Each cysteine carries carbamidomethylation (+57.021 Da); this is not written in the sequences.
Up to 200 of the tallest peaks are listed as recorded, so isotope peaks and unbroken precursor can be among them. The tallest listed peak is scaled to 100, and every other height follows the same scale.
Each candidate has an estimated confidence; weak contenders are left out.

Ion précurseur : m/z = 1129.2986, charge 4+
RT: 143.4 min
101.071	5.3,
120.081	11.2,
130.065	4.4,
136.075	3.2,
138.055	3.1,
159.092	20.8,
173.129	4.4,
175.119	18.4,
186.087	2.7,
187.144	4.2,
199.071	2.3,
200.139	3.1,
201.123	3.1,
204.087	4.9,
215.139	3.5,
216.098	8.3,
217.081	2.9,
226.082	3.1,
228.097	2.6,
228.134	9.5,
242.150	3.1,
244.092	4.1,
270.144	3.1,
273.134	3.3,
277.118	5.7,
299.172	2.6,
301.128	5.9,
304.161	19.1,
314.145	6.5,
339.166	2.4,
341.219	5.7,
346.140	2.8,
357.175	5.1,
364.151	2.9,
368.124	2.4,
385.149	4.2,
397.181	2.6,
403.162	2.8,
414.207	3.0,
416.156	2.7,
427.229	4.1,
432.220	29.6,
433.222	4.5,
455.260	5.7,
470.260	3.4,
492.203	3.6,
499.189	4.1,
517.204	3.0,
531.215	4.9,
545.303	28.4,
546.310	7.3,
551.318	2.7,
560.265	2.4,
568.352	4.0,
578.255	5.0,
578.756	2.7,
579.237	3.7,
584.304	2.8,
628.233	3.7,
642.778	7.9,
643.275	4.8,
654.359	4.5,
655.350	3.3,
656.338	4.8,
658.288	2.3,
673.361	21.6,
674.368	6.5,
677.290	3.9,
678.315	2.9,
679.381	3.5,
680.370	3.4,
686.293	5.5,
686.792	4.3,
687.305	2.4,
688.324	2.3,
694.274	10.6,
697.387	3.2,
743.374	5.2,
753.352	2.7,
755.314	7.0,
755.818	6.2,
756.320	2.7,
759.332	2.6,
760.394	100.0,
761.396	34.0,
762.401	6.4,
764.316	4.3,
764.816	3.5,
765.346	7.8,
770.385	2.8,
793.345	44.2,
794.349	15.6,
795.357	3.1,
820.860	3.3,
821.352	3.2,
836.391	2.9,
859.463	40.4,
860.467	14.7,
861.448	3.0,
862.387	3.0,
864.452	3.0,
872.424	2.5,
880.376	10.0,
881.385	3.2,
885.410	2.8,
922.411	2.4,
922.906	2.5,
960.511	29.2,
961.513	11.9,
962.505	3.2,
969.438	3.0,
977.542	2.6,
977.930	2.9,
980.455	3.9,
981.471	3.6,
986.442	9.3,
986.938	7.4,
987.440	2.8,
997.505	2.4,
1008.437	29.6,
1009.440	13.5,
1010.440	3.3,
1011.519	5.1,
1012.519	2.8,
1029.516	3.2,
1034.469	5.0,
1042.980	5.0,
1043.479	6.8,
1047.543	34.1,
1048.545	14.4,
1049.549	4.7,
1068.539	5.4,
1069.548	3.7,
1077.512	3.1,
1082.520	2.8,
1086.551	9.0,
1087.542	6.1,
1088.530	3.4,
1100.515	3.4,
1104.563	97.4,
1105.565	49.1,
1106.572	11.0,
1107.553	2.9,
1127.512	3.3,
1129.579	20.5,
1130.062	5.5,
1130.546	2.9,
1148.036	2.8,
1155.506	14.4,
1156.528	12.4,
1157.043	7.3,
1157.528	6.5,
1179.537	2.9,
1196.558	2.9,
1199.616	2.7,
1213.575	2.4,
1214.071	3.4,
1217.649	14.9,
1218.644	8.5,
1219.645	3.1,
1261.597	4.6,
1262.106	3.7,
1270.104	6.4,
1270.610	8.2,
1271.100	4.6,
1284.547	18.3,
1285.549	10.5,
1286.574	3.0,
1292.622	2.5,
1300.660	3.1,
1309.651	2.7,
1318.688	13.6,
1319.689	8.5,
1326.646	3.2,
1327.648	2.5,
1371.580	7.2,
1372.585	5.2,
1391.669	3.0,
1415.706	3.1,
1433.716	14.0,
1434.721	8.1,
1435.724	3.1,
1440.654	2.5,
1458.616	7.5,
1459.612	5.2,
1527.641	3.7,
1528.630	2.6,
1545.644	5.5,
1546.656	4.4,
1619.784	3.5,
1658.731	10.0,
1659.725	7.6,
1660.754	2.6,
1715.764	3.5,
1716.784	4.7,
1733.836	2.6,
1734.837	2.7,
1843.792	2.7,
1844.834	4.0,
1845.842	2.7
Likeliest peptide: DSGRDYVSQFESSSLGQQLNLNLLENWDTLGSTVSQLQER (high)
Chemical formula: C192H301N55O71; Calculated monoisotopic mass: 4513.1633 Da; Intensity explained: 80%; From protein: Apolipoprotein A-I (Apoa1, Q00623); Residues: 47-86; Order not shown by the fragments: D1-D5, G16-Q17, N20-L23, N26-W27
Assigned peaks: 760.394 y(6), 1104.563 y(10), 1105.565 y(10) M+1, 793.345 b(7), 859.463 y(7), 1047.543 y(9), 761.396 y(6) M+1, 1008.437 b(9), 432.220 y(3), 960.511 y(8), 545.303 y(4), 673.361 y(5), 159.092 imm(W), 304.161 y(2), 175.119 y(1), 1284.547 b(11), 794.349 b(7) M+1, 1217.649 y(11), 860.467 y(7) M+1, 1155.506 b(10), 1048.545 y(9) M+1, 1433.716 y(13), 1318.688 y(12), 1009.440 b(9) M+1, 961.513 y(8) M+1, 120.081 imm(F), 1106.572 y(10) M+2, 694.274 b(6), 1285.549 b(11) M+1, 1658.731 b(15), 880.376 b(8), 228.134 internal LN, 986.442 b(18)(2+), 1086.551 y(10)-18, 1319.689 y(12) M+1, 1218.644 y(11) M+1, 216.098 internal SQ, 1270.610 b(23)(2+) M+1, 1434.721 y(13) M+1, 642.778 b(11)(2+), 1659.725 b(15) M+1, 1458.616 b(13), 986.938 b(18)(2+) M+1, 546.310 y(4) M+1, 1371.580 b(12), 1043.479 b(19)(2+) M+1, 314.145 internal GQQ, 674.368 y(5) M+1, 762.401 y(6) M+2, 1270.104 b(23)(2+), 301.128 internal NW, 341.219 internal LNL, 277.118 internal FE, 455.260 internal LNLN, 686.293 b(12)(2+), 1545.644 b(14), 101.071 imm(Q), 1459.612 b(13) M+1, 1372.585 b(12) M+1, 743.374 y(6)-17, 357.175 internal LEN, 1034.469 b(19)-17(2+), 1042.980 b(19)(2+), 578.255 b(10)(2+), 531.215 b(5), 643.275 b(11)(2+) M+1, 656.338 y(5)-17, 1049.549 y(9) M+2, 1261.597 b(23)-17(2+), 433.222 y(3) M+1, 1546.656 b(14) M+1, 173.129 internal SL-28, 686.792 b(12)(2+) M+1, 764.316 b(14)-18(2+), 187.144 internal TL-28, 385.149 internal WDT-18, 427.229 internal LGQQ, 244.092 internal EN, 677.290 b(12)-18(2+), 1527.641 b(14)-18, 1262.106 b(23)-17(2+) M+1, 764.816 b(14)-18(2+) M+1, 215.139 internal TL, 470.260 internal NLLE, 1010.440 b(9) M+2, 820.860 b(15)-18(2+), 655.350 y(5)-18, 273.134 internal NW-28, 1127.512 a(10), 136.075 imm(Y), 1326.646 b(24)(2+), 881.385 b(8) M+1, 1415.706 y(13)-18, 1435.724 y(13) M+2, 201.123 internal SL, 795.357 b(7) M+2, 1219.645 y(11) M+2, 200.139 internal LN-28, 242.150 internal QL, 226.082 internal EN-18, 517.204 internal NWDT, 414.207 y(3)-18, 217.081 internal ES, 364.151 internal FES, 977.930 b(18)-17(2+), 1148.036 b(21)-17(2+), 403.162 internal WDT, 987.440 b(18)(2+) M+2, 346.140 internal FES-18, 416.156 internal NWD, 1734.837 y(15) M+1, 186.087 internal GQ, 578.756 b(10)(2+) M+1, 1843.792 b(17), 299.172 internal LGQ, 1733.836 y(15), 397.181 b(7)(2+), 922.906 b(17)(2+) M+1, 922.411 b(17)(2+), 339.166 internal LEN-18, 199.071 internal ES-18

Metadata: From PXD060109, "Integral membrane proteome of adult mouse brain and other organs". organism=Mus musculus. Recorded for this sample: genotype: wild type; material: intestine; extract: integral membrane fraction (carbonate-extracted); time: adult. Proteolytic enzyme: trypsin.